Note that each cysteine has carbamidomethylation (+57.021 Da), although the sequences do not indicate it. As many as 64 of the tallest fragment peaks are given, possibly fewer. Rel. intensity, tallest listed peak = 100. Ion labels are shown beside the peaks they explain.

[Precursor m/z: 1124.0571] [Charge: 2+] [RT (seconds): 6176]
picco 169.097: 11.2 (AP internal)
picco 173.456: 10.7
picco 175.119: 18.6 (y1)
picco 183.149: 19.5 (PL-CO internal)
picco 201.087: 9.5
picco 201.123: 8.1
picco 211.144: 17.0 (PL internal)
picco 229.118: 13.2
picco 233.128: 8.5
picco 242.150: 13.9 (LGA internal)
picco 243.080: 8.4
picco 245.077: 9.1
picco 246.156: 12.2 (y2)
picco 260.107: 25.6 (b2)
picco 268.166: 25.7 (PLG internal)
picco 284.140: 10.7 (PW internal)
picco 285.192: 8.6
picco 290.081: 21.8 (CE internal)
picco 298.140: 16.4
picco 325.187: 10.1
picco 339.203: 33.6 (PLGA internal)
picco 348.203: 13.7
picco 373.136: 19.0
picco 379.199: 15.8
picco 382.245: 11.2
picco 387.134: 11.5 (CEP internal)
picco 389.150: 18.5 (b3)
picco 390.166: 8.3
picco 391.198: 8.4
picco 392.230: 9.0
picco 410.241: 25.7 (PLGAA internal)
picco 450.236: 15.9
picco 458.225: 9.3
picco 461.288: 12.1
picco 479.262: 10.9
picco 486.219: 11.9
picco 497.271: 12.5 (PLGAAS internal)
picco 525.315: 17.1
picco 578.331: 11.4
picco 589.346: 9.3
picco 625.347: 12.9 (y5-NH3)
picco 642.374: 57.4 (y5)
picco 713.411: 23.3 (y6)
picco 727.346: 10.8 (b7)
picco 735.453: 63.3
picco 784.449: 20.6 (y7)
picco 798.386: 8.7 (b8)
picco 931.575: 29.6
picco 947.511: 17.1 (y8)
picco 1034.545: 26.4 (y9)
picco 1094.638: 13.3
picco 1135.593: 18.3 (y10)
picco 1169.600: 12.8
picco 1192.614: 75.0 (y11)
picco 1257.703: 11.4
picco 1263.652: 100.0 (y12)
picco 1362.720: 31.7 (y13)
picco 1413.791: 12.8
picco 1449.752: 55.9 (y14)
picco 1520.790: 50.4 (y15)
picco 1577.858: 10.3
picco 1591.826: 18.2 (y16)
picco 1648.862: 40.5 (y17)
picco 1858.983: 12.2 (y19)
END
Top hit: VCEPLGAASVAGTSYAAPWIAR
Match confidence: good, 90%
Also possible: n/a
Modifications: only the fixed ones
Mass error: -7.0 ppm
Share of listed intensity explained: 66%
Protein's organism: Fusobacterium nucleatum
Neutral mass: 2246.100 Da
Residues the ladder does not order: V1-C2, P4-L5, P18-I20
Further peaks fit a co-eluting peptide: LDEAGIAYGVYYPVPLHLQK, charge 2, m/z 1123.59; its peaks: b2 229.118, b5 486.219, y4 525.315, y6 735.453, y8 931.575, y9 1094.638, y10 1257.703, y12 1413.791

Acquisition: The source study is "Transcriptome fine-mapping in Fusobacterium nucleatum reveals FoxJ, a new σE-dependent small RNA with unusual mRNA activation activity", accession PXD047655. The sample under study is from Fusobacterium nucleatum subsp. nucleatum ATCC 23726. Sample conditions: strain: ATCC 23726; material: cells; genome: NZ_CP028109.1. Proteins were subjected to digestion with trypsin. Fragment spectra were generated by HCD and measured on Orbitrap Fusion.